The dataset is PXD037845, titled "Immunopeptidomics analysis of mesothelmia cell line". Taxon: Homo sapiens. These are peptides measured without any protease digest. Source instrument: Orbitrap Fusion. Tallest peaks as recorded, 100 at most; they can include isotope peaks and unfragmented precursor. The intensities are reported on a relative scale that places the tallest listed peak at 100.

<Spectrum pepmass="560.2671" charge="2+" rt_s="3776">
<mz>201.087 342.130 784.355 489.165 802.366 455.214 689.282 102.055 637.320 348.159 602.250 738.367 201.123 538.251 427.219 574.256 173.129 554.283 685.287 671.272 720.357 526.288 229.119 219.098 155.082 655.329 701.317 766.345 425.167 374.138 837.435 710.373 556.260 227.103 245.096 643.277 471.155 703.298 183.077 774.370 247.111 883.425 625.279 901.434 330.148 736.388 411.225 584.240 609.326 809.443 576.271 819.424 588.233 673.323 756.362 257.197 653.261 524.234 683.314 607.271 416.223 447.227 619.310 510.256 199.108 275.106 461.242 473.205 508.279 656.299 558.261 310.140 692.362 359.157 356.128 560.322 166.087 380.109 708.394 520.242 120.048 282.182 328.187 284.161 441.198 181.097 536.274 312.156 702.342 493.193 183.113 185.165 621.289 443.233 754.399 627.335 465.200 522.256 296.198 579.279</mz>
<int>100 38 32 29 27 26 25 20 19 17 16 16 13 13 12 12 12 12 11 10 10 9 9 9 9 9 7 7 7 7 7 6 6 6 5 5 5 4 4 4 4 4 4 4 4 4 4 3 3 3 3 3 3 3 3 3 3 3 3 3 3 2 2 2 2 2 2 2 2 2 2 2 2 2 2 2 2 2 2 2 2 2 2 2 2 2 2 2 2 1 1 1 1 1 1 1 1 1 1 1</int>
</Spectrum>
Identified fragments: 219.098 y2, 201.123 b2, 348.159 b3, 574.256 b5, 689.282 b6, 802.366 b7, 901.434 b8, 201.087 y2-H2O, 183.113 b2-H2O, 284.161 b3-CH4SO, 330.148 b3-H2O, 510.256 b5-CH4SO, 625.279 b6-CH4SO, 671.272 b6-H2O, 738.367 b7-CH4SO, 784.355 b7-H2O, 837.435 b8-CH4SO, 883.425 b8-H2O, 173.129 a2, 774.370 a7, 328.187 int DLV, 342.130 int PED, 356.128 int M[Oxidation]PE-H2O, 374.138 int M[Oxidation]PE, 455.214 int PEDL, 473.205 int VM[Oxidation]PE, 489.165 int M[Oxidation]PED, 554.283 int PEDLV, 102.055 Imm-E
Best match: TVM[Oxidation]PEDLVEA (high, 99%)
Modified residues: oxidation on M3; Elemental formula: C47H78N10O19S; Calculated mass: 1118.5165 Da; Precursor error: +2.8 ppm; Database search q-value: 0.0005; Protein: Peroxisomal multifunctional enzyme type 2 (HSD17B4, P51659); Location: 203-212; Protein's organism: Homo sapiens; Order not shown by the fragments: T1-V2, P4-E5, E9-A10